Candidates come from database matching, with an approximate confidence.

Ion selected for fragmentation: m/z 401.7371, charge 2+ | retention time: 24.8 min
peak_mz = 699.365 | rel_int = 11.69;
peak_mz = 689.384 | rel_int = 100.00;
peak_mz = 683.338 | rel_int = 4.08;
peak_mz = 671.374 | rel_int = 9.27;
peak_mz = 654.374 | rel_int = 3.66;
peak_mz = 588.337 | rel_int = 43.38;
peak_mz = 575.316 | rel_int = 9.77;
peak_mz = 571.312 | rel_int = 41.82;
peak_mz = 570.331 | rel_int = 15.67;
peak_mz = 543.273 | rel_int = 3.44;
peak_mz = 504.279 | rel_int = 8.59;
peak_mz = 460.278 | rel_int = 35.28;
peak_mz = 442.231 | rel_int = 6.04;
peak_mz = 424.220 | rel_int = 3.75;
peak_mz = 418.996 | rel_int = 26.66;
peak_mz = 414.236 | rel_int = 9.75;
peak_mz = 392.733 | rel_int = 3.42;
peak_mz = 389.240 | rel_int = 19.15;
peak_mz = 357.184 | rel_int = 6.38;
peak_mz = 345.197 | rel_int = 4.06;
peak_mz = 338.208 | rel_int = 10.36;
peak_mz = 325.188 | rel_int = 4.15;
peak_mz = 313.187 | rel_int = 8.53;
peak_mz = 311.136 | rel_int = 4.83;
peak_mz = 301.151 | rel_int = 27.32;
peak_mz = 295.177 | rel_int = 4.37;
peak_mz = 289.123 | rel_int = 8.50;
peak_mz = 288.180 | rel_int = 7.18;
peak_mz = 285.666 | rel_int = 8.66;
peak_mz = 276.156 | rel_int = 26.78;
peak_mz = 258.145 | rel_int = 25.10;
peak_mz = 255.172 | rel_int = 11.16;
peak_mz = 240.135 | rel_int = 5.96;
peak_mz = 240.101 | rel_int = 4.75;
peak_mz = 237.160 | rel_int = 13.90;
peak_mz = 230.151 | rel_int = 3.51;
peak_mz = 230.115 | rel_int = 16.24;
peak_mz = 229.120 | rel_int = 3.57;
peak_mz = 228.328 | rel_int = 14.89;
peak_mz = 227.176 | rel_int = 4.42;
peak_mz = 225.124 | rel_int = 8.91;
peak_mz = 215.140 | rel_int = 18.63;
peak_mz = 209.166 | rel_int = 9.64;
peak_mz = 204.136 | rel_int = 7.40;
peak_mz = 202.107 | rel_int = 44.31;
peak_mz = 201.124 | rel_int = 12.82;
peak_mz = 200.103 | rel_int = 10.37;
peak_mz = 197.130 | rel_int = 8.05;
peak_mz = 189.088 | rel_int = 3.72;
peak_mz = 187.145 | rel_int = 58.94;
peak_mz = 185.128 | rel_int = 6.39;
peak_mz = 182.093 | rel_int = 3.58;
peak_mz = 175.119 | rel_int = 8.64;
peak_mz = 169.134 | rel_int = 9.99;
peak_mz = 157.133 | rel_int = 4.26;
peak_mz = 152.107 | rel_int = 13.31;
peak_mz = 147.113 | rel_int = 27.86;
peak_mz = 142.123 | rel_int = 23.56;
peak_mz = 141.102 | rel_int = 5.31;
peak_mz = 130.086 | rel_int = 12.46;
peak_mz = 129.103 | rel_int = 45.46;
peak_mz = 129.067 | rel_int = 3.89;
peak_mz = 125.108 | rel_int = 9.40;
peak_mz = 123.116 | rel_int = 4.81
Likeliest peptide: LTQAIEK
Probability correct: 0.99
Elemental formula: C35H63N9O12; Monoisotopic mass: 801.4596 Da; Precursor error: +0.0 ppm; Cleavages seen: 6 of 6; From protein: Chaperone protein ClpB (clpB, A0AAX2J6K0); Precursor neutral mass: 801.460 Da; Stretches of unproven order: none
Fragment matches:
- y1+, 147.113
- y2+, 276.156
- y3+, 389.240
- y4+, 460.278
- y5+, 588.337
- y6+, 689.384
- y6++, 345.197
- b2+, 215.140
- b4+, 414.236
- y1-H2O+, 129.103
- y1-NH3+, 130.086
- y2-H2O+, 258.145
- y5-H2O+, 570.331
- y5-NH3+, 571.312
- y5-H2O++, 285.666
- y6-H2O+, 671.374
- b2-H2O+, 197.130
- b3-H2O+, 325.188
- a2+, 187.145
- prec-H2O++, 392.733
- internal-AI-CO, 157.133
- internal-AI, 185.128
- internal-QA, 200.103
- internal-TQ, 230.115
- internal-TQA, 301.151
- internal-QAI, 313.187
- internal-QAIE, 442.231

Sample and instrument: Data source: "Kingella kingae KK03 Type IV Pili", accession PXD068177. The material is from Kingella kingae PYKK081. Sample details: strain: KK03; genotype: wild type; material: purified type IV pili; medium: chocolate agar. Proteolysis: trypsin. Data acquired on Orbitrap Exploris 480.